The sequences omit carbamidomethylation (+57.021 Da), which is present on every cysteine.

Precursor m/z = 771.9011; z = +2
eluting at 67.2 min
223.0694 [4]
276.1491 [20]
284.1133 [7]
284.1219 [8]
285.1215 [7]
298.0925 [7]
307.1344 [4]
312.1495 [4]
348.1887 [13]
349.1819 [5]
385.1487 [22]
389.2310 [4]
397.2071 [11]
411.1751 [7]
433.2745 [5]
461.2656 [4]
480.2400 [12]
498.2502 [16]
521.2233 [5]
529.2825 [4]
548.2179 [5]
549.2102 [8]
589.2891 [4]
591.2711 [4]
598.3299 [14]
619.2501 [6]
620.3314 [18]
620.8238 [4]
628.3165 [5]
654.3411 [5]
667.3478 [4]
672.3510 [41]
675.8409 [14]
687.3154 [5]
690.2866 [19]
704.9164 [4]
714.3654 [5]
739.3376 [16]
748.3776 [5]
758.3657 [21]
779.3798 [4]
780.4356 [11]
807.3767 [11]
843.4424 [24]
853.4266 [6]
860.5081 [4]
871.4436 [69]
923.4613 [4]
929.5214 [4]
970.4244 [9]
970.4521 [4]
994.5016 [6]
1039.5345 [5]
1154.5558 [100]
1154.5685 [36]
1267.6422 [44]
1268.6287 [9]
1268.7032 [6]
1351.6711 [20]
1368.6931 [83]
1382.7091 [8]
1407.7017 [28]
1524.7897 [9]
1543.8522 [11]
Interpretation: ALYLHCLPADITGV (0.99)
Cleavages seen: 8 of 13 | Neutral mass: 1541.788 Da | Residues whose order the peaks leave open: A1-Y3, L4-H5, P8-A9, G13-V14
What each peak is: 1368.6931 -> b(12), 871.4436 -> b(7), 1267.6422 -> b(11), 672.3510 -> y(7), 1154.5685 -> b(10), 1407.7017 -> b(13)-H2O, 758.3657 -> b(6), 498.2502 -> int(PADIT), 675.8409 -> b(12)-H2O²⁺, 598.3299 -> b(5), 348.1887 -> b(3), 397.2071 -> int(LPAD), 284.1219 -> int(PAD), 298.0925 -> int(HC), 411.1751 -> int(LHC), 853.4266 -> b(7)-H2O, 1039.5345 -> b(9), 654.3411 -> y(7)-H2O

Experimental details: The digest was prepared with trypsin.